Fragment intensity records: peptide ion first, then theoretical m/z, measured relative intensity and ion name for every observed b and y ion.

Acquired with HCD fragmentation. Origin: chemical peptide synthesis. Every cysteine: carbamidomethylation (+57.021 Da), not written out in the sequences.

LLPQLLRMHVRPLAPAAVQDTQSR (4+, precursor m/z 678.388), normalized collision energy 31
175.119 5 y1
227.175 14 b2
246.132 1 y4^2
262.151 5 y2
367.675 4 y6^2
390.210 4 y3
417.209 4 y7^2
452.287 1 b4
491.257 17 y4
536.773 1 y10^2
603.034 3 b16^3
606.284 32 y5
626.713 4 b17^3
678.366 68 y18^3
716.060 2 y19^3
734.343 40 y6
753.755 4 y20^3
820.003 7 b14^2
828.792 100 y22^3
833.411 8 y7
904.048 11 b16^2
939.567 33 b17^2
989.101 6 b18^2

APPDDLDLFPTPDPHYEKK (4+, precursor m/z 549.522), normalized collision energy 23
147.113 2 y1
169.097 3 b2
275.208 2 y2
338.507 1 y8^3
401.216 38 y6^2
404.250 1 y3
404.540 16 y10^3
453.563 5 y11^3
458.730 1 y7^2
496.204 1 b5
507.256 22 y8^2
557.780 6 y9^2
567.314 1 y4
606.306 100 y10^2
609.288 2 b6
676.330 6 y17^3
679.841 9 y11^2
704.373 1 y5
724.315 20 b7
736.383 1 y12^2
793.896 1 y13^2
801.425 10 y6
837.399 58 b8
984.467 10 b9
1013.505 10 y8

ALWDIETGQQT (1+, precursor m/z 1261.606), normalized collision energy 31
185.128 16 b2
248.124 16 y2
371.208 9 b3
376.183 4 y3
433.204 5 y4
486.235 100 b4
534.252 16 y5
599.319 31 b5
663.294 5 y6
728.361 23 b6
829.409 15 b7
886.430 6 b8
1014.489 8 b9
1142.548 5 b10

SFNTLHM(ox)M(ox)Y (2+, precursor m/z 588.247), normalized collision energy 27
182.081 12 y1
235.108 58 b2
329.117 5 y2
349.151 9 b3
414.175 2 y6^2
424.192 4 b7^2
450.198 10 b4
471.196 7 y7^2
476.152 20 y3
497.710 6 b8^2
544.731 6 y8^2
563.282 2 b5
613.211 42 y4
700.341 5 b6
726.295 29 y5
827.343 40 y6
847.377 5 b7
941.386 100 y7
994.412 5 b8
1088.454 2 y8

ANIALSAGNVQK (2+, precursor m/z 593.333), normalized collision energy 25
147.113 7 y1
186.087 58 b2
275.171 6 y2
299.171 52 b3
370.208 43 b4
374.240 4 y3
408.732 2 y8^2
483.293 20 b5
488.283 5 y4
500.793 7 y10^2
545.304 30 y5
557.814 1 y11^2
570.325 6 b6
616.341 30 y6
641.362 3 b7
698.383 1 b8
703.373 100 y7
812.426 1 b9
816.457 79 y8
887.495 88 y9
911.495 5 b10
1000.579 15 y10
1039.553 2 b11

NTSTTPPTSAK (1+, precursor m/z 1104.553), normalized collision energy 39
147.113 4 y1
216.098 24 b2
305.182 10 y3
406.230 4 y4
503.282 29 y5
600.335 100 y6
701.383 3 y7

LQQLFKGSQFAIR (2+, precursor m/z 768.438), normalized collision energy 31
175.119 23 y1
242.150 59 b2
288.203 3 y2
359.240 5 y3
370.208 64 b3
453.761 4 y8^2
483.293 21 b4
506.309 5 y4
527.296 6 y9^2
583.838 6 y10^2
630.361 10 b5
634.367 4 y5
647.867 35 y11^2
711.896 19 y12^2
721.399 14 y6
778.421 100 y7
815.477 3 b7
906.516 69 y8
1030.568 2 b9
1053.584 86 y9
1166.668 41 y10
1248.674 2 b11
1294.727 43 y11

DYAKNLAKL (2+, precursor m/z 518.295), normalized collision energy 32
132.102 27 y1
260.197 100 y2
279.098 84 b2
331.234 21 y3
343.732 8 y6^2
350.135 22 b3
379.250 20 y7^2
444.318 11 y4
452.748 12 b8^2
460.782 34 y8^2
478.230 11 b4
558.361 29 y5
592.273 27 b5
686.456 43 y6
705.357 40 b6
757.493 95 y7
776.394 58 b7
904.489 7 b8

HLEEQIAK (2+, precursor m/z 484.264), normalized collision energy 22
147.113 30 y1
218.150 28 y2
251.150 84 b2
319.151 8 b5^2
331.234 4 y3
375.693 9 b6^2
380.193 7 b3
459.293 8 y4
509.235 7 b4
588.335 15 y5
637.294 30 b5
717.378 100 y6
750.378 35 b6
821.415 39 b7
830.462 70 y7